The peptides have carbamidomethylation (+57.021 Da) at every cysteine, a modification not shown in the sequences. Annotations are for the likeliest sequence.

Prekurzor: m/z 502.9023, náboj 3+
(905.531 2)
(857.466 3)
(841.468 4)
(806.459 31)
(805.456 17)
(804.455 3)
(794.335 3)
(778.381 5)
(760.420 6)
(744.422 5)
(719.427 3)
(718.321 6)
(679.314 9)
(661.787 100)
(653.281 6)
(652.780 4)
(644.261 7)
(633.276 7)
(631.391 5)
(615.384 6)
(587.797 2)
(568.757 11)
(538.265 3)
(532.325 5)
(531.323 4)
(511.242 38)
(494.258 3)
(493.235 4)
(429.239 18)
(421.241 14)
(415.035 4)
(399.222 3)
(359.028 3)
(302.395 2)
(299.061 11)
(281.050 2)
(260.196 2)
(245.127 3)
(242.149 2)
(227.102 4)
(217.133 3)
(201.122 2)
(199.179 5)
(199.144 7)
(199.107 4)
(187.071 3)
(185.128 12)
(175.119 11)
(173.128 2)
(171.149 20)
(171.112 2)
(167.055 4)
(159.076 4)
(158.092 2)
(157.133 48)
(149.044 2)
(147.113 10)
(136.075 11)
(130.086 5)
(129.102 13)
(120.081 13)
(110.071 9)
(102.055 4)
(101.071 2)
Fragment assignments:
- 175.119: y1
- 493.235: y5
- 679.314: y6
- 794.335: y7
- 511.242: y9++
- 568.757: y10++
- 633.276: y11++
- 661.787: y12++
- 185.128: b2
- 242.149: b3
- 158.092: y1-NH3
- 245.127: y2-NH3
- 652.780: y12-H2O++
- 653.281: y12-NH3++
- 157.133: a2
- 159.076: int(GE-CO)
- 171.112: int(LG)
- 187.071: int(GE)
- 102.055: E immonium
Candidate: ALGEDARDWGSSSR, probability 99%
Elemental formula: C61H95N21O24
Theoretical neutral mass: 1505.6859 Da
Precursor mass error: -0.5 ppm
Bonds covered: 8 of 13
Species: Mus musculus

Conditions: The study's record names Mus musculus and Rattus norvegicus. The sample: material: brain membrane fraction; treatment: none (input membranes); method: Q Exactive HF-X, HCD top25. The proteins were cleaved with trypsin. Ions fragmented via HCD.